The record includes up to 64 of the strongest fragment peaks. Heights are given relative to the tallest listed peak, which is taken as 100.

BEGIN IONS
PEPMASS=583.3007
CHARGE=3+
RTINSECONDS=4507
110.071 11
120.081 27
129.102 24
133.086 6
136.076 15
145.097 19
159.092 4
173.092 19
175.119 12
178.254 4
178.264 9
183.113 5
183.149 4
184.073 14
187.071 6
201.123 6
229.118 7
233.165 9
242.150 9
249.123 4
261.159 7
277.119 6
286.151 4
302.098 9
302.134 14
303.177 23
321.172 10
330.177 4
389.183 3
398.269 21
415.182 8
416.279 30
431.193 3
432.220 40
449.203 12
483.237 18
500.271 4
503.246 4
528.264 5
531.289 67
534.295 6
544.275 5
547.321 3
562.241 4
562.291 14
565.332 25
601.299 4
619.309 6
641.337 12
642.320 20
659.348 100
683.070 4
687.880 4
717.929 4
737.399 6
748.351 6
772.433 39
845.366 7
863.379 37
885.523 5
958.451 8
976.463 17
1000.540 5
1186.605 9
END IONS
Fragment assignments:
- 120.081: immonium F
- 145.097: a2
- 173.092: b2
- 175.119: y1
- 187.071: internal-GE
- 201.123: internal-DL-CO
- 229.118: internal-DL
- 233.165: internal-FL-CO
- 242.150: internal-LQ
- 249.123: internal-EF-CO
- 261.159: internal-FL
- 277.119: internal-EF
- 286.151: y2-NH3
- 302.098: internal-GED
- 302.134: b3
- 303.177: y2
- 321.172: y5-H2O++
- 330.177: y5++
- 415.182: internal-LGED
- 431.193: b4-H2O
- 432.220: y3
- 449.203: b4
- 531.289: y4
- 534.295: a5
- 544.275: b5-H2O
- 562.291: b5
- 601.299: b6-H2O
- 619.309: b6
- 641.337: y5-H2O
- 642.320: y5-NH3
- 659.348: y5
- 748.351: b7
- 772.433: y6
- 845.366: b8-H2O
- 863.379: b8
- 885.523: y7
- 958.451: b9-H2O
- 976.463: b9
- 1000.540: y8
- 1186.605: y10
What it could be:
1. TAEFLGEDLLQVEQR	99%
Mods: none
Precursor mass error: +0.8 ppm
Intensity explained: 73%
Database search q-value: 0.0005
Protein match: SH3 domain-binding protein 1 (SH3BP1, Q9Y3L3)
Residues: 24-38

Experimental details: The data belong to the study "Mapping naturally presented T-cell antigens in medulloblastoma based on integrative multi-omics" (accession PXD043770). Organism of origin: Homo sapiens. Immunopeptidomics atlas of medulloblastoma: HLA class I and class II peptides were immunoprecipitated from tumors of patients and sequenced by LC-MS/MS to find tumor-associated antigens, compared against a benign immunopeptidome database and integrated with transcriptomic and epigenetic data. Each tumor gives HLA class I and, for some, class II eluates, often with repeated injections. Sample details: material: brain tumor tissue; clinical group: medulloblastoma; extract: HLA class II immunoprecipitation (Tü39 and L243). No protease was added before measurement. Peptides were fragmented with HCD and the spectra were recorded on Orbitrap Fusion Lumos.